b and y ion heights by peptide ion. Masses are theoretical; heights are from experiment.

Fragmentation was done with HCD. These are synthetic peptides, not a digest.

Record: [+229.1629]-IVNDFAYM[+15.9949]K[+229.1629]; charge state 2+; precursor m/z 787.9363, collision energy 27
343.254,999 [b1]
376.276,340 [y1]
442.323,529 [b2]
523.311,130 [y2]
556.366,110 [b3]
616.813,20 [y8^2+]
671.393,879 [b4]
686.374,130 [y3]
757.412,100 [y4]
818.461,120 [b5]
889.498,130 [b6]
904.480,230 [y5]
1019.507,40 [y6]
1052.561,70 [b7]
1133.550,90 [y7]
1199.597,20 [b8]
1232.618,90 [y8]

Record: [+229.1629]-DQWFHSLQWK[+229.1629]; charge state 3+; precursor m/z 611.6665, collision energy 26
345.197,80 [b1]
345.710,80 [y3^2+]
376.276,440 [y1]
472.235,749 [b5^2+]
473.256,60 [b2]
514.298,320 [y6^2+]
515.751,999 [b6^2+]
562.355,939 [y2]
572.293,330 [b7^2+]
636.322,779 [b8^2+]
659.335,230 [b3]
690.414,729 [y3]
729.362,120 [b9^2+]
744.901,30 [y9^2+]
803.498,480 [y4]
806.403,599 [b4]
890.530,619 [y5]
943.462,110 [b5]
1027.589,60 [y6]

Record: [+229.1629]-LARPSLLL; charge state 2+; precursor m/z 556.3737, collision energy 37
132.102,180 [y1]
245.186,999 [y2]
334.226,30 [b4^2+]
343.254,230 [b1]
358.270,80 [y3]
377.742,240 [b5^2+]
414.291,130 [b2]
434.284,400 [b6^2+]
490.826,639 [b7^2+]
542.355,120 [y5]
570.393,90 [b3]
698.456,30 [y6]
754.477,30 [b5]
769.493,170 [y7]
867.561,60 [b6]

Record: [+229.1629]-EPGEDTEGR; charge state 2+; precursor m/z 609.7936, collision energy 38
175.119,240 [y1]
232.140,559 [y2]
359.213,999 [b1]
462.231,639 [y4]
513.287,70 [b3]
577.258,120 [y5]
642.330,130 [b4]
757.357,509 [b5]
763.322,60 [y7]
858.404,110 [b6]
860.374,969 [y8]
987.447,190 [b7]
1044.468,120 [b8]

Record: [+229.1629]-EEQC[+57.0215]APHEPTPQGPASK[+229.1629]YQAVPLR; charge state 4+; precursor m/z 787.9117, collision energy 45
175.119,320 [y1]
288.203,20 [y2]
359.213,190 [b1]
385.256,260 [y3]
484.324,60 [y4]
488.255,370 [b2]
541.250,120 [b7^2+]
555.361,70 [y5]
602.374,20 [y8^2+]
605.772,50 [b8^2+]
616.314,559 [b3]
645.890,40 [y9^2+]
654.298,20 [b9^2+]
681.409,10 [y10^2+]
683.420,70 [y6]
729.935,90 [y11^2+]
758.446,170 [y12^2+]
776.345,849 [b4]
822.475,80 [y13^2+]
847.382,999 [b5]
871.002,240 [y14^2+]
921.525,30 [y15^2+]
944.435,40 [b6]
970.052,20 [y16^2+]
1034.573,10 [y17^2+]
1081.493,60 [b7]
1203.741,30 [y8]
1210.536,30 [b8]
1290.773,40 [y9]
1458.863,60 [y11]
1515.885,100 [y12]
1643.943,20 [y13]
1740.996,30 [y14]

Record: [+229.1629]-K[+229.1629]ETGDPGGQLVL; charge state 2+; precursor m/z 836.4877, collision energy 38
231.170,64 [y2]
543.813,43 [b6^2+]
572.324,85 [b7^2+]
587.428,43 [b1]
600.835,234 [b8^2+]
664.864,999 [b9^2+]
683.409,21 [y7]
716.471,21 [b2]
721.406,213 [b10^2+]
770.940,43 [b11^2+]
989.567,234 [b5]
1200.662,43 [b8]
1328.721,21 [b9]

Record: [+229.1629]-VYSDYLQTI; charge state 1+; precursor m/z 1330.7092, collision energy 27
329.239,220 [b1]
361.208,30 [y3]
492.302,250 [b2]
579.334,160 [b3]
694.361,969 [b4]
857.424,699 [b5]
970.508,999 [b6]
1002.478,50 [y8]
1098.567,999 [b7]
1199.615,519 [b8]

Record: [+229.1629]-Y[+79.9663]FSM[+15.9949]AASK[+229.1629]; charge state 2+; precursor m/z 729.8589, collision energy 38
376.276,859 [y1]
463.308,769 [y2]
473.200,999 [b1]
534.345,559 [y3]
605.382,549 [y4]
620.268,310 [b2]
707.300,200 [b3]
752.417,20 [y5]
839.449,40 [y6]
854.336,30 [b4]
925.373,30 [b5]
986.518,30 [y7]
996.410,30 [b6]
1083.442,20 [b7]

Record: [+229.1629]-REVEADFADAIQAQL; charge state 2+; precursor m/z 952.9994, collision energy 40
132.102,40 [y1]
260.160,30 [y2]
386.271,70 [b1]
515.314,40 [b2]
538.782,150 [b7^2+]
574.301,130 [b8^2+]
614.382,20 [b3]
631.814,999 [b9^2+]
667.333,180 [b10^2+]
723.875,10 [b11^2+]
743.425,70 [b4]
814.462,30 [b5]
929.489,250 [b6]
1076.557,20 [b7]
1147.594,20 [b8]
1262.621,270 [b9]
1333.659,60 [b10]
1446.743,10 [b11]